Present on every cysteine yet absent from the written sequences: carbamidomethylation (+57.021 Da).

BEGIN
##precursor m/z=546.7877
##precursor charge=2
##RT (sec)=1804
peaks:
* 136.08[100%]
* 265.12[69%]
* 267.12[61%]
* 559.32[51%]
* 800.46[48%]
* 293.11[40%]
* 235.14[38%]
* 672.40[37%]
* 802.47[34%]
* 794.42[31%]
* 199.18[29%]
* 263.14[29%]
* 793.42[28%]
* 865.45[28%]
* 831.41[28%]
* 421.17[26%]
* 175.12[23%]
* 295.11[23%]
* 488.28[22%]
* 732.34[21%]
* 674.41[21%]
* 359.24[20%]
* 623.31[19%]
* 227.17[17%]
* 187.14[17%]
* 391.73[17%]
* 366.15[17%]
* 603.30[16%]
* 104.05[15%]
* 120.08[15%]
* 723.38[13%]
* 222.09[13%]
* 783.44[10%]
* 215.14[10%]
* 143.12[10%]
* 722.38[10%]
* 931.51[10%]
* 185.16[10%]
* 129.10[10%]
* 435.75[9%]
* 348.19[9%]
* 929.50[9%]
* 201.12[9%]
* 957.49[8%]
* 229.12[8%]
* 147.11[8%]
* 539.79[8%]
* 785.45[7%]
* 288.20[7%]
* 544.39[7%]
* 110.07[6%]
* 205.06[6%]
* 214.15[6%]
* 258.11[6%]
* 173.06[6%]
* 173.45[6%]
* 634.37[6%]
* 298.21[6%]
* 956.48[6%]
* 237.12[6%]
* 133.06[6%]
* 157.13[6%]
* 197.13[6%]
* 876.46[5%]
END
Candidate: YEQLAEAIR, probability 0.99
Formula: C48H77N13O16 | Calculated monoisotopic mass: 1091.5611 Da | Error: -0.3 ppm | Matched intensity: 40% | Stretches of unproven order: none
Assigned peaks:
136.08	immonium Y
265.12	a2
559.32	y5
800.46	y7
293.11	b2
672.40	y6
421.17	b3
175.12	y1
488.28	y4
359.24	y3
391.73	y7-H2O^2
783.44	y7-NH3
929.50	y8
288.20	y2

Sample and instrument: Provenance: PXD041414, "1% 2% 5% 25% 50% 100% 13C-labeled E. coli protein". This one is from Escherichia coli. E. coli grown in M9 with 12C/13C glucose mixes; TCA-acetone protein extraction, FASP trypsin digestion; UltiMate 3000 nanoLC with Orbitrap Fusion Tribrid, data-dependent acquisition. Conditions of this sample: material: cells; medium: M9 minimal medium with glucose; extract: TCA-acetone protein extract, FASP tryptic digest; treatment: 13C-glucose labelling; dose: 5% 13C atom abundance. Cleaved with trypsin. Note that the data were acquired on Orbitrap Fusion with HCD fragmentation.